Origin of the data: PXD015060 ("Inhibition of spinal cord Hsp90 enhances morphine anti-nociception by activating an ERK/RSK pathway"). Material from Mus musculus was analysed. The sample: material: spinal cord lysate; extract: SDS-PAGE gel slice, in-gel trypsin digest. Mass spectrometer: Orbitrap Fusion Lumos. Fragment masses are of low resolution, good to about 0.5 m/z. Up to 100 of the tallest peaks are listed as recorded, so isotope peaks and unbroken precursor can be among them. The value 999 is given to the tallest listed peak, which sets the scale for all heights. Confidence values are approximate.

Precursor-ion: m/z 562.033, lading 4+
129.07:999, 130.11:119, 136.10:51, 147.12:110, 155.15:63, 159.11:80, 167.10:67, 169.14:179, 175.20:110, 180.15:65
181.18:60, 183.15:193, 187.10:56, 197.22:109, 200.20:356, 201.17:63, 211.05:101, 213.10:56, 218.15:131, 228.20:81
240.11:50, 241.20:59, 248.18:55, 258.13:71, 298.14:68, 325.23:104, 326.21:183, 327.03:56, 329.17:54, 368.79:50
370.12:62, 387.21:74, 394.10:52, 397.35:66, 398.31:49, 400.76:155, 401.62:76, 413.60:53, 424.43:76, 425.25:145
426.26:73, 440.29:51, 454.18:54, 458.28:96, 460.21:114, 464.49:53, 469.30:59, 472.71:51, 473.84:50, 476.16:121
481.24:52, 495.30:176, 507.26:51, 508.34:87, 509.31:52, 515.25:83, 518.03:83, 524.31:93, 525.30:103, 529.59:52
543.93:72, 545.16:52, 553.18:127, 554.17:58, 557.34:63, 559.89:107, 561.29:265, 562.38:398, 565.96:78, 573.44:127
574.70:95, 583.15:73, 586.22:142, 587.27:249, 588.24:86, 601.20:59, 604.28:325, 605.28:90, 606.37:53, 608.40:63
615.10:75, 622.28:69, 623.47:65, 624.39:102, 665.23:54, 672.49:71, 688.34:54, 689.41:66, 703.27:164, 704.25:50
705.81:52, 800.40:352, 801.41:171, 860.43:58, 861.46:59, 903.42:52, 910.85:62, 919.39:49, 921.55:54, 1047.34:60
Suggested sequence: AKPLDVKS[Phospho]PEAQTPVQEEAK
Est. probability: 99%
Calculated mass: 2244.1039 Da | Intensity explained: 42% | Bond coverage: 11 of 19 | Source protein: Neurofilament heavy polypeptide (Nefh, P19246) | Location: 827-846 | Protein's organism: Mus musculus | Neutral mass: 2244.103 Da | Order not shown by the fragments: A1-K2, P3-D5, K7-S8, P9-E10, A11-T13
Peaks accounted for: [(129.07, "y1-H2O"), (200.20, "b2"), (800.40, "y7"), (604.28, "y5"), (587.27, "y5-NH3"), (183.15, "b2-NH3"), (801.41, "y7 isotope"), (703.27, "y6"), (586.22, "y5-H2O"), (218.15, "y2"), (573.44, "b10 2+"), (476.16, "y4"), (460.21, "b8 2+ or b9-H3PO4 2+"), (147.12, "y1"), (559.89, "b11-H3PO4 2+"), (525.30, "b5"), (624.39, "b6"), (458.28, "y4-H2O"), (524.31, "b10-H3PO4 2+"), (605.28, "y5 isotope"), (588.24, "y5-NH3 isotope"), (329.17, "y3-H2O"), (507.26, "b5-H2O"), (704.25, "y6 isotope"), (919.39, "b8")]